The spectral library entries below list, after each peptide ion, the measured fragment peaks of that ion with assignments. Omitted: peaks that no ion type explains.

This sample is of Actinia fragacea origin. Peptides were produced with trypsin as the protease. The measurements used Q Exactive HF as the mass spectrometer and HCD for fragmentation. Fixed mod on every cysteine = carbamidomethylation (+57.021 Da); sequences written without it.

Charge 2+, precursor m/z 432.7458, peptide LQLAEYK
{102.06, 9} (imm(E));
{129.10, 39} (y1-H2O);
{130.09, 16} (y1-NH3);
{136.08, 100} (imm(Y));
{147.11, 34} (y1);
{225.12, 14} (b2-NH3);
{242.15, 19} (b2);
{310.18, 34} (y2);
{314.17, 11} (int. LAE);
{367.20, 6} (y6-H2O++);
{421.21, 8} (y3-H2O);
{439.22, 6} (y3);
{510.26, 13} (y4);
{623.34, 30} (y5);
{734.37, 17} (y6-NH3);
{751.40, 12} (y6)
Assignment confidence: 99%

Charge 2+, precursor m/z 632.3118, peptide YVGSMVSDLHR
{104.05, 12} (imm(M));
{110.07, 33} (imm(H));
{136.08, 99} (imm(Y));
{175.12, 39} (y1);
{226.12, 12} (int. VGS-H2O);
{235.14, 86} (a2);
{244.13, 13} (int. VGS);
{263.14, 21} (b2);
{425.26, 17} (y3);
{623.80, 73} (precursor-NH3++);
{627.32, 32} (y5);
{726.39, 27} (y6);
{857.43, 16} (y7);
{944.45, 11} (y8);
{1001.48, 100} (y9)
Assignment confidence: 99%

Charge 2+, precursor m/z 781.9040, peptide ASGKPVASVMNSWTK
{104.05, 3} (imm(M));
{129.10, 86} (y1-H2O);
{130.09, 4} (y1-NH3);
{147.11, 11} (y1);
{159.08, 3} (b2);
{159.09, 5} (imm(W));
{169.13, 7} (int. PV-CO);
{186.12, 77} (int. GK);
{197.13, 5} (int. PV);
{248.16, 10} (y2);
{255.15, 3} (int. SGK-H2O);
{268.17, 4} (int. PVA);
{273.16, 20} (int. SGK);
{274.12, 2} (int. SW);
{325.22, 3} (int. KPV);
{326.18, 12} (b4-H2O);
{344.19, 6} (b4);
{434.24, 4} (y3);
{441.25, 3} (b5);
{521.27, 5} (y4);
{540.32, 4} (b6);
{610.31, 3} (y11++);
{610.81, 4} (y11++ isotope);
{635.32, 6} (y5);
{674.36, 3} (y12++);
{766.36, 10} (y6);
{865.42, 2} (y7);
{952.46, 11} (y8);
{1006.47, 2} (y9-NH3);
{1023.49, 16} (y9);
{1122.56, 7} (y10);
{1201.60, 5} (y11-H2O);
{1202.59, 6} (y11-NH3);
{1219.61, 100} (y11)
Assignment confidence: 99%